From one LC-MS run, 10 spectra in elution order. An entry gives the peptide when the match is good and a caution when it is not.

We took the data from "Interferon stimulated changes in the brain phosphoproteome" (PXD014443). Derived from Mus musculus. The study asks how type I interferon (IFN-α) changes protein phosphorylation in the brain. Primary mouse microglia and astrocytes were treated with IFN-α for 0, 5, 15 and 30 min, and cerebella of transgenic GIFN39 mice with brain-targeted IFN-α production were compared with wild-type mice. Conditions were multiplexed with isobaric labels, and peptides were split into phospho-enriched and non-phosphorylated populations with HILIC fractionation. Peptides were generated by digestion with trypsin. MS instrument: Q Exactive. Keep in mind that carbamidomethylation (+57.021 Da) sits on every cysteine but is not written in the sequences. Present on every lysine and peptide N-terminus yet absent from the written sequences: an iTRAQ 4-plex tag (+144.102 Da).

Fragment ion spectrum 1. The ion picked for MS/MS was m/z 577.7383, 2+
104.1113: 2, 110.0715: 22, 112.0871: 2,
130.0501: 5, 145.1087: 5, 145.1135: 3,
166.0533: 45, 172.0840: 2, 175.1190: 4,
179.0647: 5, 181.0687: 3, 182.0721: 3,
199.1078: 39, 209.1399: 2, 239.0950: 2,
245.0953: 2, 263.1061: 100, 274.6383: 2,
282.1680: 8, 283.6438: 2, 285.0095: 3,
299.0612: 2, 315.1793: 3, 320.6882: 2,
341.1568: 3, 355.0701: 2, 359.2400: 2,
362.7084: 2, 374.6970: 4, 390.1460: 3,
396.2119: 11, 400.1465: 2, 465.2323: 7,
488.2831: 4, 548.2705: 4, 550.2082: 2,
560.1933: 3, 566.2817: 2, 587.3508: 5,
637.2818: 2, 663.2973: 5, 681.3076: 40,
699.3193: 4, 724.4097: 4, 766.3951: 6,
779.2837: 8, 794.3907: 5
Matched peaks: 166.05 -> y1 +M[+15.9949], 263.11 -> y2 +P, 282.17 -> b1 +H, 396.21 -> b2 +N, 779.28 -> b5 +S[+79.9663]TD, 390.15 -> b5++, 199.11 -> y2-CH4SO, 245.10 -> y2-H2O, 465.23 -> b3-H3PO4, 566.28 -> b4-H3PO4, 283.64 -> b4-H3PO4++, 681.31 -> b5-H3PO4, 341.16 -> b5-H3PO4++, 794.39 -> b6-H3PO4, 110.07 -> Imm-H, 145.11 -> intact tag
Assignment: HNS[+79.9663]TDLPM[+15.9949] - likely, 80%; or HNST[+79.9663]DLPM[+15.9949] - unlikely, 15%

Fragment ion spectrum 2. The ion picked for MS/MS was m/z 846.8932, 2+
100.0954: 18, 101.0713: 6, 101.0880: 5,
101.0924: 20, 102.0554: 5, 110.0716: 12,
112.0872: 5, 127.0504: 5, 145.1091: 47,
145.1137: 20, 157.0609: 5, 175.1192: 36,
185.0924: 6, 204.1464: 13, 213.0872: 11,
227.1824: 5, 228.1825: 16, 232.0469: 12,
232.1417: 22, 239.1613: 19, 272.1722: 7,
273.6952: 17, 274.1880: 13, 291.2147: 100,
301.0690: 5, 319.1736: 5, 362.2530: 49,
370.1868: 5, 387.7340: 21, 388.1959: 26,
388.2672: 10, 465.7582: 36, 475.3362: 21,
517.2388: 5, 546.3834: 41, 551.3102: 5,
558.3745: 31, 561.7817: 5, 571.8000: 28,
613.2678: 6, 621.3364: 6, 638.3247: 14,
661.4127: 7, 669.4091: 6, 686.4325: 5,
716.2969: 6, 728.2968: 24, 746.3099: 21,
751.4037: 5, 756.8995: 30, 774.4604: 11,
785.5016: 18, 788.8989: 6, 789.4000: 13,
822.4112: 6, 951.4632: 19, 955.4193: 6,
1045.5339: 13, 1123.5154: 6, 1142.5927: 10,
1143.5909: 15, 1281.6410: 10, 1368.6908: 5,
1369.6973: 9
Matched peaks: 291.21 -> y1 +K, 362.25 -> y2 +A, 475.34 -> y3 +L, 232.14 -> b1 +S, 319.17 -> b2 +S, 274.19 -> y1-NH3, 558.37 -> y4-CH4SO, 686.43 -> y5-CH4SO, 785.50 -> y6-CH4SO, 388.20 -> b3-H3PO4, 517.24 -> b4-H3PO4, 746.31 -> b6-H3PO4, 204.15 -> a1, 101.07 -> Imm-Q, 102.06 -> Imm-E, 145.11 -> intact tag
Assignment: SSS[+79.9663]ENDVQM[+15.9949]LAK - probable, 95%

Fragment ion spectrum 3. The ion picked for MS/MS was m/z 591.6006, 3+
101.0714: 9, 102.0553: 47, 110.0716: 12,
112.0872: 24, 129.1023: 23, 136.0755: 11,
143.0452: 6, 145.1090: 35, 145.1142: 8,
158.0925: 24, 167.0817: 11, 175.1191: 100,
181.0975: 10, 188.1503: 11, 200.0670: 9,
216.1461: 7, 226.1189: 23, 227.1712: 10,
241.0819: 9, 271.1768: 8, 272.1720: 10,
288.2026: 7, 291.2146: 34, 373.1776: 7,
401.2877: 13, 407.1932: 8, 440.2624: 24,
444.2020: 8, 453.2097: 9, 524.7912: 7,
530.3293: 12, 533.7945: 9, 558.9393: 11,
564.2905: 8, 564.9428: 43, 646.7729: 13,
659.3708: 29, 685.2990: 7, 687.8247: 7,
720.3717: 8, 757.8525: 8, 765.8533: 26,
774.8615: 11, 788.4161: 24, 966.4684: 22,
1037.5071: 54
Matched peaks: 175.12 -> y1 +R, 288.20 -> y2 +L, 401.29 -> y3 +L, 530.33 -> y4 +E, 659.37 -> y5 +E, 788.42 -> y6 +E, 687.82 -> y11++, 158.09 -> y1-NH3, 271.18 -> y2-NH3, 444.20 -> b7-H3PO4++, 558.94 -> precursor-H3PO4+++, 102.06 -> Imm-E, 112.09 -> Imm-R-NH3, 145.11 -> intact tag
Assignment: SS[+79.9663]GREEDEEELLR - possible, 60%; or S[+79.9663]SGREEDEEELLR - unlikely, 35%

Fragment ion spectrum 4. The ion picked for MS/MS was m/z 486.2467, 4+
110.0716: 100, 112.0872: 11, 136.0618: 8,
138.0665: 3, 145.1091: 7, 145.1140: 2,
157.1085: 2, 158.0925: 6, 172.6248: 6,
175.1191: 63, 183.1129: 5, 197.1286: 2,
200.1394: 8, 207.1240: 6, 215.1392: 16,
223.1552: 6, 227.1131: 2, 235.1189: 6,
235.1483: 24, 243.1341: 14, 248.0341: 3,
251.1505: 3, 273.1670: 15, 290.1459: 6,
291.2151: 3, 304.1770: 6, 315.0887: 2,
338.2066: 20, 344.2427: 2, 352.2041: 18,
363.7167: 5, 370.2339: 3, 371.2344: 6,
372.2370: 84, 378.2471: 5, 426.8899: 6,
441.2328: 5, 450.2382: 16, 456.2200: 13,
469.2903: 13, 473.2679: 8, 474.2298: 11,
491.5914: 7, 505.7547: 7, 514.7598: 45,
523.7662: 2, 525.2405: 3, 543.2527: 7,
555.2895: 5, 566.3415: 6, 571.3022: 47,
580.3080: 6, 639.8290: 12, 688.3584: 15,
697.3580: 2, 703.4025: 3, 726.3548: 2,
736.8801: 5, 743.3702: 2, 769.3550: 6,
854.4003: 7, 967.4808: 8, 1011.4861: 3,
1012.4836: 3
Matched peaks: 175.12 -> y1 +R, 290.15 -> y2 +D, 474.23 -> y4 +PS, 273.17 -> b1 +Q, 372.24 -> b2 +V, 469.29 -> b3 +P, 566.34 -> b4 +P, 703.40 -> b5 +H, 352.20 -> b5++, 473.27 -> b7++ +IE, 157.11 -> y1-H2O, 158.09 -> y1-NH3, 456.22 -> y4-H2O, 543.25 -> y5-H3PO4, 450.24 -> y8-H3PO4++, 514.76 -> y9-H3PO4++, 571.30 -> y10-H3PO4++, 639.83 -> y11-H3PO4++, 688.36 -> y12-H3PO4++, 736.88 -> y13-H3PO4++, 344.24 -> a2, 197.13 -> int VP, 207.12 -> int PH-CO, 215.14 -> int IE-CO, 223.16 -> int HI-CO, 235.12 -> int PH, 243.13 -> int IE, 251.15 -> int HI, 110.07 -> Imm-H, 112.09 -> Imm-R-NH3, 145.11 -> intact tag
Assignment: QVPPHIELSRS[+79.9663]PSDR - likely, 80%; or QVPPHIELSRSPS[+79.9663]DR - unlikely, 10%

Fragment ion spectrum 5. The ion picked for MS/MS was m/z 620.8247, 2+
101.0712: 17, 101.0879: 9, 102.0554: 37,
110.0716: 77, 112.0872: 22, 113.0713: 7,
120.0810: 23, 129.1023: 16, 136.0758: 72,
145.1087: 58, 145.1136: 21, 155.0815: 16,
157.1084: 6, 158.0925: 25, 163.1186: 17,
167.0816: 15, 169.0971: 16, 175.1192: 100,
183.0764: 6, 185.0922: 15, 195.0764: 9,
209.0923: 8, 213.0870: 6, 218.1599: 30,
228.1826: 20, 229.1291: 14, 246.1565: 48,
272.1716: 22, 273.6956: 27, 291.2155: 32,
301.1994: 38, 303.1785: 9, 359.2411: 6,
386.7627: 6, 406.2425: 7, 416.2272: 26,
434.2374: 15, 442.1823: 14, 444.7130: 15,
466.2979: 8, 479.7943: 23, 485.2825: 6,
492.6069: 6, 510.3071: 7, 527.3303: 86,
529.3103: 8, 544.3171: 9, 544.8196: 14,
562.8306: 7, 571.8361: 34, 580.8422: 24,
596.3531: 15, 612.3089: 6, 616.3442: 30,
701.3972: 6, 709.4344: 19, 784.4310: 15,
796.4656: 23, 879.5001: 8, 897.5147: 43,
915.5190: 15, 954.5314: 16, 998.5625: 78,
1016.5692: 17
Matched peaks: 175.12 -> y1 +R, 359.24 -> y3 +LA, 527.33 -> y5 +PA, 246.16 -> b1 +T, 434.24 -> b3 +TS, 157.11 -> y1-H2O, 158.09 -> y1-NH3, 229.13 -> y2-NH3, 510.31 -> y5-NH3, 596.35 -> y6-H3PO4, 709.43 -> y7-H3PO4, 796.47 -> y8-H3PO4, 416.23 -> b3-H2O, 529.31 -> b4-H2O, 616.34 -> b5-H3PO4, 784.43 -> b7-H3PO4, 897.51 -> b8-H3PO4, 218.16 -> a1, 406.24 -> a3, 571.84 -> precursor-H3PO4++, 612.31 -> precursor-NH3++, 112.09 -> Imm-R-NH3, 145.11 -> intact tag
Assignment: TTSIS[+79.9663]PALAR - confident, 99%

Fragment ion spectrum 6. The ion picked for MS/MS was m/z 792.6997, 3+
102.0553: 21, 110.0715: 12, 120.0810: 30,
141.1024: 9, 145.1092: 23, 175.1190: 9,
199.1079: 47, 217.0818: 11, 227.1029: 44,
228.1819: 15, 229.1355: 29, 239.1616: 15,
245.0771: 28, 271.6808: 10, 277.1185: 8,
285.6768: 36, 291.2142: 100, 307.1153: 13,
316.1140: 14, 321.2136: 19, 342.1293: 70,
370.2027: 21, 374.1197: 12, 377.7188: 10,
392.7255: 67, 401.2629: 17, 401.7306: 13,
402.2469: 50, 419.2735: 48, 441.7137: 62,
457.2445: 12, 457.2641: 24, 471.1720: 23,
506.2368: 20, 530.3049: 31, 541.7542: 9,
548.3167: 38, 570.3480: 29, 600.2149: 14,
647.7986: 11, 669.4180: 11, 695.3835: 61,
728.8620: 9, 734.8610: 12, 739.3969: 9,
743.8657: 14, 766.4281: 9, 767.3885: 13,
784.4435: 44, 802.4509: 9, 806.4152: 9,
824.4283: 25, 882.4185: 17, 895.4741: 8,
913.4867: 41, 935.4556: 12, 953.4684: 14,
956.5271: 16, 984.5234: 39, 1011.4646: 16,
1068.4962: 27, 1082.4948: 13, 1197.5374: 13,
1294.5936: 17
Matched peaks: 291.21 -> y1 +K, 419.27 -> y2 +Q, 548.32 -> y3 +E, 695.38 -> y4 +F, 824.43 -> y5 +E, 953.47 -> y6 +E, 1068.50 -> y7 +D, 1197.54 -> y8 +E, 1294.59 -> y9 +P, 647.80 -> y9++, 767.39 -> b5, 882.42 -> b6 +D, 441.71 -> b6++, 1011.46 -> b7 +E, 506.24 -> b7++, 1082.49 -> b8 +A, 541.75 -> b8++, 401.26 -> y2-H2O, 402.25 -> y2-NH3, 530.30 -> y3-H2O, 806.42 -> y5-H2O, 935.46 -> y6-H2O, 457.26 -> b3-H3PO4, 229.14 -> b3-H3PO4++, 570.35 -> b4-H3PO4, 285.68 -> b4-H3PO4++, 669.42 -> b5-H3PO4, 784.44 -> b6-H3PO4, 392.73 -> b6-H3PO4++, 913.49 -> b7-H3PO4, 457.24 -> b7-H3PO4++, 984.52 -> b8-H3PO4, 739.40 -> a5, 199.11 -> int PE-CO, 217.08 -> int DE-CO, 227.10 -> int PE, 245.08 -> int DE, 277.12 -> int EF, 316.11 -> int DEA, 342.13 -> int PED, 374.12 -> int EDE, 471.17 -> int PEDE, 600.21 -> int PEDEE, 102.06 -> Imm-E, 120.08 -> Imm-F, 145.11 -> intact tag
Assignment: RSS[+79.9663]LVDEAPEDEEFEQK - likely, 70%; or RS[+79.9663]SLVDEAPEDEEFEQK - unlikely, 30%

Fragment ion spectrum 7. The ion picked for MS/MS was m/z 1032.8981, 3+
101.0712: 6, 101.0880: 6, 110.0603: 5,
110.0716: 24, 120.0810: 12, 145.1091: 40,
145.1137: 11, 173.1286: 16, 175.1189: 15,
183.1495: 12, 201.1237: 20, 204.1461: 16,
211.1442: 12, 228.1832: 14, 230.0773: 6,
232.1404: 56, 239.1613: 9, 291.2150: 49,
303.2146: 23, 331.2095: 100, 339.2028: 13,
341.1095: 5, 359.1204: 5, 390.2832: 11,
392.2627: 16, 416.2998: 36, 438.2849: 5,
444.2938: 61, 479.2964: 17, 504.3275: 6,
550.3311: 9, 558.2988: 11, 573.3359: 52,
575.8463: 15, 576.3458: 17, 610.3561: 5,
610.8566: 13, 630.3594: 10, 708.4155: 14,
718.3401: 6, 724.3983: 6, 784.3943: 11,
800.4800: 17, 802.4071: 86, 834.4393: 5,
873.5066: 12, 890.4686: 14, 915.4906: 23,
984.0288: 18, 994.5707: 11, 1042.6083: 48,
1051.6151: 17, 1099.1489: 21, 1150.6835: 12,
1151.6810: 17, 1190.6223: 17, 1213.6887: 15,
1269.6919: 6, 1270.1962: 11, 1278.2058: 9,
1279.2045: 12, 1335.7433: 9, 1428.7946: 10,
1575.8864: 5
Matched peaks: 291.22 -> y1 +K, 392.26 -> y2 +T, 479.30 -> y3 +S, 550.33 -> y4 +A, 724.40 -> y6 +SS, 232.14 -> b1 +S, 331.21 -> b2 +V, 444.29 -> b3 +L, 573.34 -> b4 +E, 630.36 -> b5 +G, 802.41 -> b7 +GD, 915.49 -> b8 +I, 890.47 -> y8-H3PO4, 873.51 -> y15-H3PO4++, 1042.61 -> y18-H3PO4++, 1099.15 -> y19-H3PO4++, 1213.69 -> y22-H3PO4++, 1278.21 -> y23-H3PO4++, 784.39 -> b7-H2O, 204.15 -> a1, 303.21 -> a2, 416.30 -> a3, 173.13 -> int LS-CO, 183.15 -> int IP-CO, 201.12 -> int LS, 211.14 -> int IP, 230.08 -> int GGD, 339.20 -> int PLQ, 359.12 -> int EGGD, 101.07 -> Imm-Q, 145.11 -> intact tag
Assignment: SVLEGGDIPLQGLSGLKRPS[+79.9663]SSASTK - likely, 80%; or SVLEGGDIPLQGLS[+79.9663]GLKRPSSSASTK - unlikely, 10%

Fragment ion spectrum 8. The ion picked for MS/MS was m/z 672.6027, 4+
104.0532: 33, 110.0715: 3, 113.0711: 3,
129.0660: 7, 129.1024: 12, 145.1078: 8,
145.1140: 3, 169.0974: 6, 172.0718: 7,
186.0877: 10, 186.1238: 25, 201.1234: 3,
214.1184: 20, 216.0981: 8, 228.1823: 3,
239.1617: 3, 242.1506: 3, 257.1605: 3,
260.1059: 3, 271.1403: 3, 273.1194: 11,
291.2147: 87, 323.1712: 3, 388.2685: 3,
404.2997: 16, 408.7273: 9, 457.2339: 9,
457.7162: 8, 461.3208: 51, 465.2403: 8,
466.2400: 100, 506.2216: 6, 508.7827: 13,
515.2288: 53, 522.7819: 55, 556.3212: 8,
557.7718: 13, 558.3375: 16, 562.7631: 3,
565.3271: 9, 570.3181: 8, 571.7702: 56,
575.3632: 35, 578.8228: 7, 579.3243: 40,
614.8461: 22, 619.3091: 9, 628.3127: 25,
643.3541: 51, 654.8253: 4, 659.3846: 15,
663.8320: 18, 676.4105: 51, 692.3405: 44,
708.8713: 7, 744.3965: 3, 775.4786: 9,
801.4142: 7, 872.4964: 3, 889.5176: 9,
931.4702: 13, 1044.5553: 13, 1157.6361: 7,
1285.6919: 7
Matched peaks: 291.21 -> y1 +K, 404.30 -> y2 +I, 461.32 -> y3 +G, 575.36 -> y4 +N, 676.41 -> y5 +T, 775.48 -> y6 +V, 889.52 -> y7 +N, 457.72 -> b5++, 515.23 -> b6++ +D, 571.77 -> b7++ +L, 628.31 -> b8++ +L, 663.83 -> b9++ +A, 692.34 -> b10++ +G, 558.34 -> y4-NH3, 659.38 -> y5-NH3, 872.50 -> y7-NH3, 578.82 -> y11-NH3++, 408.73 -> b5-H3PO4++, 931.47 -> b6-H3PO4, 466.24 -> b6-H3PO4++, 506.22 -> b6-H2O++, 1044.56 -> b7-H3PO4, 522.78 -> b7-H3PO4++, 562.76 -> b7-H2O++, 1157.64 -> b8-H3PO4, 579.32 -> b8-H3PO4++, 619.31 -> b8-H2O++, 614.85 -> b9-H3PO4++, 654.83 -> b9-H2O++, 1285.69 -> b10-H3PO4, 643.35 -> b10-H3PO4++, 708.87 -> b11-H3PO4++, 744.40 -> b12-H3PO4++, 801.41 -> b14-H3PO4++, 129.07 -> int AG, 172.07 -> int NG, 186.09 -> int AGG, 186.12 -> int VN-CO, 201.12 -> int VT, 214.12 -> int VN, 216.10 -> int TN, 242.15 -> int LAG, 260.11 -> int AGM, 271.14 -> int GVN, 273.12 -> int TNG, 104.05 -> Imm-M, 145.11 -> intact tag
Assignment: T[+79.9663]KSNDDLLAGMAGGVNVTNGIK - possible, 60%; or TKS[+79.9663]NDDLLAGMAGGVNVTNGIK - unlikely, 35%

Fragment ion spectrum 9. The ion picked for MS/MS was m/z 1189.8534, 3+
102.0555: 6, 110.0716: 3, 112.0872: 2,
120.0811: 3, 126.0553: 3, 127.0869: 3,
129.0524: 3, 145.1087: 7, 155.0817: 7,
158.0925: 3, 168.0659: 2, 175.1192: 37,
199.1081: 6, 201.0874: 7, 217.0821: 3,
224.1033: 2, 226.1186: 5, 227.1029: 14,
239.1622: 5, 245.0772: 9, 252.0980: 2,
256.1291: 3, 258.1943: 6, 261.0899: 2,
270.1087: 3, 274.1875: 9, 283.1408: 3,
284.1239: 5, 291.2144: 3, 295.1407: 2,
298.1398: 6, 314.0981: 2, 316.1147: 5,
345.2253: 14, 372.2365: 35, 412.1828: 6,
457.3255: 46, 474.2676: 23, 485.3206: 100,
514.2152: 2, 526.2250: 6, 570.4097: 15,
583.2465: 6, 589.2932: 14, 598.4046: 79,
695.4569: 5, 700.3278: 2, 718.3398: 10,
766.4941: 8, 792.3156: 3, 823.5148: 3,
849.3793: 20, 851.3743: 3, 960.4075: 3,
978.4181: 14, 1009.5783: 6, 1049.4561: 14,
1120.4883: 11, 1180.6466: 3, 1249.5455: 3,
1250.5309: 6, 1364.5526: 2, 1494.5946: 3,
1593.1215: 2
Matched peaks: 175.12 -> y1 +R, 274.19 -> y2 +V, 345.23 -> y3 +A, 474.27 -> y4 +E, 589.29 -> y5 +D, 718.34 -> y6 +E, 849.38 -> y7 +M, 978.42 -> y8 +E, 1049.46 -> y9 +A, 1120.49 -> y10 +A, 1249.55 -> y11 +E, 1364.55 -> y12 +D, 258.19 -> b1 +L, 372.24 -> b3 +GG, 485.32 -> b4 +L, 598.40 -> b5 +L, 695.46 -> b6 +P, 766.49 -> b7 +A, 823.51 -> b8 +G, 1009.58 -> b10 +GE, 1180.65 -> b12 +NG, 158.09 -> y1-NH3, 700.33 -> y6-H2O, 960.41 -> y8-H2O, 457.33 -> a4, 570.41 -> a5, 127.09 -> int GP-CO, 155.08 -> int GP, 199.11 -> int PE-CO, 201.09 -> int EA, 217.08 -> int TD, 226.12 -> int PAG, 227.10 -> int PE, 245.08 -> int DE, 261.09 -> int EM, 283.14 -> int PAGG, 284.12 -> int GPE, 298.14 -> int PEA, 316.11 -> int DEA, 412.18 -> int PAGGE, 514.22 -> int PEATD, 526.23 -> int PAGGEN, 102.06 -> Imm-E, 112.09 -> Imm-R-NH3, 145.11 -> intact tag
Assignment: LGGLLPAGGENGPEATDVS[+79.9663]DEDEAAEMEDEAVR - possible, 60%; or LGGLLPAGGENGPEAT[+79.9663]DVSDEDEAAEMEDEAVR - unlikely, 35%

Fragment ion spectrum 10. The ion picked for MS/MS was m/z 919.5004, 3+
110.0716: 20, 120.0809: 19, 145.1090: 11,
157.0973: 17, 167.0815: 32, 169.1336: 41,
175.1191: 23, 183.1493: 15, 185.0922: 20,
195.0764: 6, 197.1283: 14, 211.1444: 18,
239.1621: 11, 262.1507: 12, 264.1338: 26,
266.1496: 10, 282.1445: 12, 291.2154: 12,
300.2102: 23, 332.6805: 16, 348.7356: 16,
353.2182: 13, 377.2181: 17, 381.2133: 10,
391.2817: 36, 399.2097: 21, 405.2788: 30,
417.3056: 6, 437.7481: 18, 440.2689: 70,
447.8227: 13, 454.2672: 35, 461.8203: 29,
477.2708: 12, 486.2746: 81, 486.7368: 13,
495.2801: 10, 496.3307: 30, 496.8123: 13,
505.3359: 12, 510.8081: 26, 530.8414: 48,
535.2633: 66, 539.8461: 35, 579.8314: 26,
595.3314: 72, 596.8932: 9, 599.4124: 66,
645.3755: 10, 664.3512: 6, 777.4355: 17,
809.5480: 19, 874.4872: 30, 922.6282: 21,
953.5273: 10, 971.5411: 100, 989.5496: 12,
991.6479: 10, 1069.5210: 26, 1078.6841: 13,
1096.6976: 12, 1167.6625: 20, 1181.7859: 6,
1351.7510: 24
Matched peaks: 175.12 -> y1 +R, 262.15 -> y2 +S, 399.21 -> y3 +H, 595.33 -> y5 +PV, 486.74 -> y8++ +PLS[+79.9663], 1069.52 -> y9 +P, 535.26 -> y9++, 417.31 -> b1 +K, 454.27 -> b5++, 510.81 -> b6++ +I, 664.35 -> y6-H3PO4, 332.68 -> y6-H3PO4++, 777.44 -> y7-H3PO4, 874.49 -> y8-H3PO4, 437.75 -> y8-H3PO4++, 971.54 -> y9-H3PO4, 486.27 -> y9-H3PO4++, 1167.66 -> y11-H3PO4, 1351.75 -> y13-H3PO4, 599.41 -> b3-H3PO4, 300.21 -> b3-H3PO4++, 348.74 -> b4-H3PO4++, 809.55 -> b5-H3PO4, 405.28 -> b5-H3PO4++, 922.63 -> b6-H3PO4, 461.82 -> b6-H3PO4++, 505.34 -> b7-H3PO4++, 1096.70 -> b8-H3PO4, 645.38 -> b9-H2O++, 157.10 -> int PS-CO, 167.08 -> int PS-H2O, 169.13 -> int PV-CO, 183.15 -> int PL-CO, 185.09 -> int PS, 197.13 -> int PV, 211.14 -> int PL, 264.13 -> int PSP-H2O, 282.14 -> int PSP, 381.21 -> int PSPV, 110.07 -> Imm-H, 145.11 -> intact tag
Assignment: KLS[+79.9663]PLISSLPSPVPPLS[+79.9663]PVHSR - confident, 99%